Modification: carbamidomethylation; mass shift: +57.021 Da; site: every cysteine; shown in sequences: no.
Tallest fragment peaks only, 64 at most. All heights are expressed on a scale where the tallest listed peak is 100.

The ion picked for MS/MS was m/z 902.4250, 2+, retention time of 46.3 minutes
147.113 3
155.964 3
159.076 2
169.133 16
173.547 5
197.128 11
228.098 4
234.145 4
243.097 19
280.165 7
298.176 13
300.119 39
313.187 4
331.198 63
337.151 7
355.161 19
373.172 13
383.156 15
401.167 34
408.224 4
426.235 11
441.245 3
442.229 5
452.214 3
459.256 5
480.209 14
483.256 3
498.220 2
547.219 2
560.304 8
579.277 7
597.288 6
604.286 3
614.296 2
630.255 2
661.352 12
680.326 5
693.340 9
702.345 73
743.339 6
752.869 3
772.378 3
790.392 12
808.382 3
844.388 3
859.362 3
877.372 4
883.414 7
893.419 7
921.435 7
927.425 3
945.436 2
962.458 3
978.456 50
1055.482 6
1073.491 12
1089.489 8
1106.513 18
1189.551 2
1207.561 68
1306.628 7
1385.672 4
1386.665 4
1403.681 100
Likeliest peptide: (+27.99)-VDGTPVTQGMETTQPSK
Match confidence: very likely
PTMs: formylation on the N-terminus; Chemical formula: C74H122N20O30S; Error: -0.1 ppm; Measured neutral mass: 1802.835 Da; Residues whose order the peaks leave open: V1-D2
Fragment matches:
- y1, 147.113
- GT internal, 159.076
- PV-CO internal, 169.133
- PV internal, 197.128
- y2, 234.145
- b2, 243.097
- TPV-H2O internal, 280.165
- TPV internal, 298.176
- b3, 300.119
- y3-H2O, 313.187
- y3, 331.198
- a4, 373.172
- b4-H2O, 383.156
- b4, 401.167
- PVTQ internal, 426.235
- y4-H2O, 441.245
- y4-NH3, 442.229
- y8-H2O^2+, 452.214
- y4, 459.256
- b5-H2O, 480.209
- PVTQG internal, 483.256
- b5, 498.220
- y5, 560.304
- b6-H2O, 579.277
- b6, 597.288
- y11^2+, 604.286
- PVTQGM internal, 614.296
- y6, 661.352
- b7-H2O, 680.326
- y13-H2O^2+, 693.340
- y13^2+, 702.345
- y14^2+, 752.869
- y7-H2O, 772.378
- y7, 790.392
- b8-H2O, 808.382
- b9, 883.414
- precursor-H2O^2+, 893.419
- y8, 921.435
- y9, 978.456
- y10-NH3, 1089.489
- y10, 1106.513
- y11-H2O, 1189.551
- y11, 1207.561
- y12, 1306.628
- y13-H2O, 1385.672
- y13-NH3, 1386.665
- y13, 1403.681

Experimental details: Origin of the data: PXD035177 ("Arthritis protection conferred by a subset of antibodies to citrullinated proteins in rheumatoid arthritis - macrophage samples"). Species of origin: Mus musculus. The sample: material: macrophage protein extract; treatment: LPS stimulation overnight; dose: 500 ng/ml LPS; extract: immunoprecipitation with biotinylated monoclonal antibody. Digestion of the proteins employed trypsin. Run on Orbitrap Fusion Lumos, fragmented with HCD.